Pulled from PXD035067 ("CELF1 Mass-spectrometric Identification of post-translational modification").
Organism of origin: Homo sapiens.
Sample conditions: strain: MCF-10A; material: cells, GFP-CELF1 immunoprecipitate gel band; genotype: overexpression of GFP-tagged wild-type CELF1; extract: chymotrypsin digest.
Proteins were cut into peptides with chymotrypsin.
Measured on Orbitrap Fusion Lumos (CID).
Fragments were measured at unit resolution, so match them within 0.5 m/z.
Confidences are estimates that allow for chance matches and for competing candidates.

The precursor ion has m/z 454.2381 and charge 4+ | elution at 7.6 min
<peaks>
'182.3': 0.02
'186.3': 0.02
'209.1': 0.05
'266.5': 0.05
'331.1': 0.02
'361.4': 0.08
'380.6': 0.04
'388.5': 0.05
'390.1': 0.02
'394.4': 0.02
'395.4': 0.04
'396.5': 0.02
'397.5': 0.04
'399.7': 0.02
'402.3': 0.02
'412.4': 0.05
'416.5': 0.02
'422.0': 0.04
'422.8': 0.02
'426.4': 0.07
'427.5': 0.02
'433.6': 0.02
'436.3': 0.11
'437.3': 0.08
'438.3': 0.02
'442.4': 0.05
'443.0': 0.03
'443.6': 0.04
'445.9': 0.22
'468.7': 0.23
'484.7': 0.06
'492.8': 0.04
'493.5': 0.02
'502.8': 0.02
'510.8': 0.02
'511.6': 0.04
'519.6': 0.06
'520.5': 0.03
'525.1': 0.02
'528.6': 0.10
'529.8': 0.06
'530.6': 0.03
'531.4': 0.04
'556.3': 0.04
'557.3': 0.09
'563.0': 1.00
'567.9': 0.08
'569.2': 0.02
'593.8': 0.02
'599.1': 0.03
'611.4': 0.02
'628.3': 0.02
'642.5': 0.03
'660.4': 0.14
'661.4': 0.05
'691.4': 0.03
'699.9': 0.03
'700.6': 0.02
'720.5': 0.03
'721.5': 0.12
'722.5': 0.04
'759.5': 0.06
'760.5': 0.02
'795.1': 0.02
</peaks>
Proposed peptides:
1. KPADSEKNNAVEDRKL, 0.99
Modifications: none
Molecular formula: C75H128N24O28
Monoisotopic mass: 1812.9330 Da
Mass error: -5.3 ppm
Intensity explained: 41%
Protein: CUGBP Elav-like family member 1 (CELF1, Q92879)
Residues: 95-110
Protein's organism: Homo sapiens
Termini: one end was not made by the enzyme
Identified fragments: b(4) 412.4 | y(12)+++ 468.7 | b(9)++ 492.8 | b(10)++ 528.6 | y(4) 531.4 | y(15)+++ 563.0 | y(5) 660.4 | y(5) M+1 661.4